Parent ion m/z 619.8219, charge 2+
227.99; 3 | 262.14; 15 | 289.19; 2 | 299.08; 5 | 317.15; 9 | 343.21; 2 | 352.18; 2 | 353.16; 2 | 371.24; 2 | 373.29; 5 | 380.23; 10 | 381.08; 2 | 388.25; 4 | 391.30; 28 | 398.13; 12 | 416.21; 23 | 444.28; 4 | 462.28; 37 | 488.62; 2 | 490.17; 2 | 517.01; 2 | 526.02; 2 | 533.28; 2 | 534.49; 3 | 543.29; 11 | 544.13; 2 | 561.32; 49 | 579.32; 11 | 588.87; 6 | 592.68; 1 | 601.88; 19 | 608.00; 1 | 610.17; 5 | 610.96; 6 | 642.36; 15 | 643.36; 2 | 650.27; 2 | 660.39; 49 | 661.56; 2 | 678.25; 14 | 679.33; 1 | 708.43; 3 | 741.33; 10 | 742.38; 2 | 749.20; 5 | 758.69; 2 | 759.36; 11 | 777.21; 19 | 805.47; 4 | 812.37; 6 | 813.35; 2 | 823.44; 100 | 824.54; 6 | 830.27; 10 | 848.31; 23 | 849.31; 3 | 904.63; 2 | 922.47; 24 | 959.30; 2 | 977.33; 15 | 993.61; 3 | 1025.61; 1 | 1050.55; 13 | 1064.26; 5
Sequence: STGAVYVVAESR (0.99)
Modified residues: none; Elemental formula: C53H87N15O19; Calculated monoisotopic mass: 1237.6303 Da; Precursor error: -0.8 ppm; Matched intensity: 77%; Backbone bonds with an ion: 9 of 11; Precursor neutral mass: 1237.629 Da; Residues the ladder does not order: S1-T2, S11-R12
Explained peaks: 262.14 (y(2)) | 391.30 (y(3)) | 462.28 (y(4)) | 561.32 (y(5)) | 660.39 (y(6)) | 823.44 (y(7)) | 922.47 (y(8)) | 993.61 (y(9)) | 1050.55 (y(10)) | 526.02 (y(10)²⁺) | 317.15 (b(4)) | 416.21 (b(5)) | 579.32 (b(6)) | 678.25 (b(7)) | 848.31 (b(9)) | 373.29 (y(3)-H2O) | 444.28 (y(4)-H2O) | 543.29 (y(5)-H2O) | 642.36 (y(6)-H2O) | 805.47 (y(7)-H2O) | 227.99 (b(3)-H2O) | 299.08 (b(4)-H2O) | 398.13 (b(5)-H2O) | 759.36 (b(8)-H2O) | 289.19 (a(4)) | 388.25 (a(5)) | 610.96 (prec-H2O²⁺) | 544.13 (y(5)-H2O M+1) | 661.56 (y(6) M+1) | 679.33 (b(7) M+1) | 824.54 (y(7) M+1) | 849.31 (b(9) M+1)

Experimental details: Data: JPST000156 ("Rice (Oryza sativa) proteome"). The sample analysed here came from Oryza sativa. Sample details: material: undifferentiated cultured cells; extract: tryptic digest. The peptides come from proteins digested with trypsin. The measurements were made on LTQ Orbitrap. Fragment tolerance: 0.5 m/z.